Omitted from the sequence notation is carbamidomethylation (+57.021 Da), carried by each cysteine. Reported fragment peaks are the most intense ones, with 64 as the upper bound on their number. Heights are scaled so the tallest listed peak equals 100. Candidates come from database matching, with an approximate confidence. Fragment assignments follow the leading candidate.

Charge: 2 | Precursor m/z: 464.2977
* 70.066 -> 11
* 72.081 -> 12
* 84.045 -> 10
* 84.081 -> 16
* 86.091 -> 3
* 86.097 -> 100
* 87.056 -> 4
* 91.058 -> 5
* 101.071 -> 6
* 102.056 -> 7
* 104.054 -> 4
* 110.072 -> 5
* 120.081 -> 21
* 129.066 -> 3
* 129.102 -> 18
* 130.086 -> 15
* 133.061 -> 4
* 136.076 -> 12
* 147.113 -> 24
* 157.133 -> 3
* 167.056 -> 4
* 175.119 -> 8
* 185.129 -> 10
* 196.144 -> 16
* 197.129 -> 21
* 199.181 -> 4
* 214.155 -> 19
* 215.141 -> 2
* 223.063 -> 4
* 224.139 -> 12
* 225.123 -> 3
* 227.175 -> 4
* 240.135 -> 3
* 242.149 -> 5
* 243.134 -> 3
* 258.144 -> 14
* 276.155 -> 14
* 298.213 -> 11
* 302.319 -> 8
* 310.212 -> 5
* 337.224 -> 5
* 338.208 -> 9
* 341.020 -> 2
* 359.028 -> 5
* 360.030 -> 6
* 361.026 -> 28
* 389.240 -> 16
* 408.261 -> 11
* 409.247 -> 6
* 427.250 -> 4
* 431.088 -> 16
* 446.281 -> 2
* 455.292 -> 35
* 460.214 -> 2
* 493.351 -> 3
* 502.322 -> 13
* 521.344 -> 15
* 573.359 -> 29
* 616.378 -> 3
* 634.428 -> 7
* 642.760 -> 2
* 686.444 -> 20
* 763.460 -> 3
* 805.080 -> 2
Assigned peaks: 86.097 L/I immonium, 455.292 precursor-H2O(2+), 573.359 y(5), 147.113 y(1), 686.444 y(6), 214.155 a(2), 129.102 y(1)-H2O, 389.240 y(3), 84.081 K-NH3 immonium, 521.344 b(5)-H2O, 130.086 y(1)-NH3, 276.155 y(2), 258.144 y(2)-H2O, 502.322 y(4), 224.139 b(2)-H2O, 298.213 LIA internal, 408.261 b(4)-H2O, 185.129 IA internal, 84.045 E-H2O immonium, 338.208 b(3)-NH3, 102.056 E immonium, 634.428 b(6)-H2O, 101.071 a(1), 409.247 b(4)-NH3, 242.149 b(2), 337.224 b(3)-H2O, 227.175 LI internal, 199.181 LI-CO internal, 243.134 LE internal, 157.133 IA-CO internal, 225.123 b(2)-NH3
Top candidate: QLIALLEK
Confidence: confident
Mods: none; Molecular formula: C43H78N10O12; Monoisotopic mass: 926.5801 Da; Precursor error: +0.8 ppm; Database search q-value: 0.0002; Stretches of unproven order: Q1-L2

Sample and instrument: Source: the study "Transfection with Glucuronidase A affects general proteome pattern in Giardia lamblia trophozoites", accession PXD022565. In terms of species, the sample is from Giardia duodenalis assemblage B. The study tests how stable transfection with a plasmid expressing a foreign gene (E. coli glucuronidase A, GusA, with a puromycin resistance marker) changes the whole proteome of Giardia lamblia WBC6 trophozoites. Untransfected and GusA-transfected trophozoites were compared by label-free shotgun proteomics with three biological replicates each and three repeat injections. Sample details: strain: WBC6; material: trophozoites; genotype: wild type (untransfected); medium: modified TYI-S-33. The enzyme used for digestion was trypsin. Spectra from Q Exactive HF, fragmentation method HCD.